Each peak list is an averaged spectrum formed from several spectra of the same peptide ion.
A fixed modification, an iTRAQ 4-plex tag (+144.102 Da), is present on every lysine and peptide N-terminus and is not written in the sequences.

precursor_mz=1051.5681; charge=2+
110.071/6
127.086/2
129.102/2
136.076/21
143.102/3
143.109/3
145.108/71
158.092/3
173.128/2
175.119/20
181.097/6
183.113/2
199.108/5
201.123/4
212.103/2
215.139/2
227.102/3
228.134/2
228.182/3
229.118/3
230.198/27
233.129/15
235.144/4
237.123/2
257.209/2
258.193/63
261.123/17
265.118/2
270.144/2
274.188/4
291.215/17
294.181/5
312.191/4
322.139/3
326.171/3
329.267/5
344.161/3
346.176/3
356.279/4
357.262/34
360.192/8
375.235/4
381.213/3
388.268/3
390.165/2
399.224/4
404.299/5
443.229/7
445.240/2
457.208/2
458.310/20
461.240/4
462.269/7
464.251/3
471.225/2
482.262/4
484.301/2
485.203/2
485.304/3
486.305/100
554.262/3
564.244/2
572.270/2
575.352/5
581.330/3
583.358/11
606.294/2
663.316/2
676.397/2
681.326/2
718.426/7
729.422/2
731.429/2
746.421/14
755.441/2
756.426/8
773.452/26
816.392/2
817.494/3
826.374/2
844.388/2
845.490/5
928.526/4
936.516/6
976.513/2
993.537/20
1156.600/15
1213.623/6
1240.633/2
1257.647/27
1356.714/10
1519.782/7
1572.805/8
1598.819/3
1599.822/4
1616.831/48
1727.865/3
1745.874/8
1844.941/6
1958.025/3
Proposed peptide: IVEPYVTYGYPTLSTVR (0.99)
Modifications: only the fixed ones
Chemical formula: C96[13C]3H152N21[15N]O28
Calculated mass: 2101.1217 Da
Ion assignments:
175.119,y1+
274.188,y2+
375.235,y3+
462.269,y4+
575.352,y5+
676.397,y6+
773.452,y7+
936.516,y8+
993.537,y9+
1156.600,y10+
1257.647,y11+
1356.714,y12+
1519.782,y13+
1616.831,y14+
1745.874,y15+
1844.941,y16+
258.193,b1+
357.262,b2+
486.305,b3+
583.358,b4+
746.421,b5+
845.490,b6+
158.092,y1-NH3+
445.240,y4-NH3+
755.441,y7-H2O+
756.426,y7-NH3+
976.513,y9-NH3+
1598.819,y14-H2O+
928.526,b7-H2O+
230.198,a1+
329.267,a2+
458.310,a3+
718.426,a5+
817.494,a6+
173.128,internal VT-CO
181.097,internal PT-H2O
183.113,internal VT-H2O
199.108,internal PT
201.123,internal VT
215.139,internal TL
227.102,internal EP
229.118,internal VE
233.129,internal PY-CO
237.123,internal TY-CO
261.123,internal PY
265.118,internal TY
294.181,internal PTL-H2O
312.191,internal PTL
322.139,internal TYG
326.171,internal VEP
360.192,internal PYV
390.165,internal EPY
399.224,internal PTLS
461.240,internal PYVT
485.203,internal TYGY
681.326,internal PYVTYG
136.076,immonium Y
145.108,cleaved tag
1599.822,y14-H2O+ 13C

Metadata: The sample was taken from Plasmodium falciparum. Frag. method: HCD.